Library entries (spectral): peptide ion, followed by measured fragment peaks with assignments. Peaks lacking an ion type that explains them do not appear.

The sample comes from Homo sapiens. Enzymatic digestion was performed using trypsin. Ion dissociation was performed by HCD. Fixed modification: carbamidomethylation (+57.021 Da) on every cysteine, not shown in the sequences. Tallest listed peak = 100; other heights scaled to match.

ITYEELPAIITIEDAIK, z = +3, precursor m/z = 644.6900
136.0757 : 55% <immonium Y>;
147.1128 : 26% <y1>;
187.1438 : 50% <a2>;
197.1287 : 20% <b2-H2O>;
215.1390 : 51% <b2>;
282.1806 : 20% <int LPA>;
316.1144 : 8% <int EDA>;
331.2344 : 9% <y3>;
422.1564 : 21% <int YEE>;
446.2597 : 9% <y4>;
575.3021 : 28% <y5>;
636.2892 : 27% <b5>;
688.3873 : 38% <y6>;
731.3599 : 20% <b6-H2O>;
749.3677 : 26% <b6>;
789.4340 : 100% <y7>;
902.5200 : 51% <y8>;
917.4522 : 33% <b8>;
1183.7009 : 8% <y11>
Confidence: almost certain, 99%